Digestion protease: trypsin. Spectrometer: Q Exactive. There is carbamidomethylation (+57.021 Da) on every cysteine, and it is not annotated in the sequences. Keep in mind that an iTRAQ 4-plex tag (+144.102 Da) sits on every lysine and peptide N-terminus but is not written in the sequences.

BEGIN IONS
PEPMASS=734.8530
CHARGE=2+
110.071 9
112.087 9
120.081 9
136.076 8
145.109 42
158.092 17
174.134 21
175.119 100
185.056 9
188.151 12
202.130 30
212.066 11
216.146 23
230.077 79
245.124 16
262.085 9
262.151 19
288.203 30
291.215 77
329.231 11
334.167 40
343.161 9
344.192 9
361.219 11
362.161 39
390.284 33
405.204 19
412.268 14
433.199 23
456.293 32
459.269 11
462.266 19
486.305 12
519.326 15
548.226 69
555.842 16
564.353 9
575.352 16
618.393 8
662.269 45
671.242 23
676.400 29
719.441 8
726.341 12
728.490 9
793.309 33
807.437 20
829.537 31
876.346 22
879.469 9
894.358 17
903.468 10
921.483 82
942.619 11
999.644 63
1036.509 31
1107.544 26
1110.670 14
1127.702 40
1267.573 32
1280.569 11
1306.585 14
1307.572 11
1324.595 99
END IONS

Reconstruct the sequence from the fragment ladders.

The precursor sits at m/z 734.8530 with charge 2+, so the neutral mass is 1467.691 Da.

Starting from water plus a proton (19.018), the y series reads from the C-terminus:
y1 175.119: +156.101 = R
y2 262.151: +87.032 = S
y3 361.219: +99.068 = V
y4 462.266: +101.047 = T
y5 575.352: +113.086 = L/I
y6 676.400: +101.048 = T
y7 807.437: +131.037 = M
y8 921.483: +114.046 = N
y9 1036.509: +115.026 = D
y10 1107.544: +71.035 = A
y11 1267.573: +160.029 = C(+57.02)
Last y ion to whole peptide (MH+): 201.13 = G with the terminal +144.10

We read the b series from the N-terminus, starting from a proton (1.007):
b1 202.130: +201.123 = G with the terminal +144.10
b2 362.161: +160.031 = C(+57.02)
b3 433.199: +71.038 = A
b4 548.226: +115.027 = D
b5 662.269: +114.043 = N
b6 793.309: +131.040 = M
b7 894.358: +101.049 = T

Spectrum assigned to GCADNMTLTVSR (calc. 1467.693 Da). The mass differences alone cannot distinguish L from I.

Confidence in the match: almost certain, 99%
Annotation:
* 112.09 = imm. R-NH3
* 145.11 = whole tag
* 158.09 = y1-NH3
* 174.13 = a1
* 175.12 = y1
* 202.13 = b1
* 230.08 = int DN
* 245.12 = y2-NH3
* 262.15 = y2
* 334.17 = a2
* 344.19 = y3-NH3
* 361.22 = y3
* 362.16 = b2
* 405.20 = a3
* 433.20 = b3
* 462.27 = y4
* 548.23 = b4
* 575.35 = y5
* 662.27 = b5
* 676.40 = y6
* 726.34 = precursor-NH3++
* 793.31 = b6
* 807.44 = y7
* 876.35 = b7-H2O
* 894.36 = b7
* 903.47 = y8-H2O
* 921.48 = y8
* 1036.51 = y9
* 1107.54 = y10
* 1267.57 = y11